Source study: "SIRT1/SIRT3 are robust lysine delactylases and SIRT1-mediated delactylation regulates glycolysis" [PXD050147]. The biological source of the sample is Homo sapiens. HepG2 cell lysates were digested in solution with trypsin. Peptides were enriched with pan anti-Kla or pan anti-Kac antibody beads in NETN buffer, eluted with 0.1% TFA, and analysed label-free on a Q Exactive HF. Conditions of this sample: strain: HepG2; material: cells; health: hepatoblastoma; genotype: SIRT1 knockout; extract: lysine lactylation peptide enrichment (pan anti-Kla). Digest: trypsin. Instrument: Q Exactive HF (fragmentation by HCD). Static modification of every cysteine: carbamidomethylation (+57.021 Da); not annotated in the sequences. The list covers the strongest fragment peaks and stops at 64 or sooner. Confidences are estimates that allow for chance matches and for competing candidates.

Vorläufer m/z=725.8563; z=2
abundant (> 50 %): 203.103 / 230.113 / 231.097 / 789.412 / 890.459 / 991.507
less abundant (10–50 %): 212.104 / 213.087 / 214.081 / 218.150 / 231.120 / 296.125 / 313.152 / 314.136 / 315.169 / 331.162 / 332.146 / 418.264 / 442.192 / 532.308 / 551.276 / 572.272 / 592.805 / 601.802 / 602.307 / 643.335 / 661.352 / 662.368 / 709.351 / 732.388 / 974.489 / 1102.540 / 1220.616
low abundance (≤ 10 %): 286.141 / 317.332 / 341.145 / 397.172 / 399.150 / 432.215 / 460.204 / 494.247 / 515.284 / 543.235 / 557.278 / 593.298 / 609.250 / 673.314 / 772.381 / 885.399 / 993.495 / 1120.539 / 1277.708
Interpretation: TETQTTGAENK(lac)AK - medium
Annotated peaks:
203.103 a2
212.104 internal TQ-H2O
213.087 b2-H2O
218.150 y2
230.113 internal TQ
231.097 b2
313.152 internal TQT-H2O
314.136 b3-H2O
331.162 internal TQT
332.146 b3
418.264 y3
442.192 b4-H2O
460.204 b4
515.284 y4-NH3
532.308 y4
551.276 y10-H2O 2+
601.802 y11-H2O 2+
602.307 y11-H2O 2+ isotope
643.335 y5-H2O
661.352 y5
732.388 y6
772.381 y7-NH3
789.412 y7
890.459 y8
991.507 y9
1102.540 y10-NH3
1220.616 y11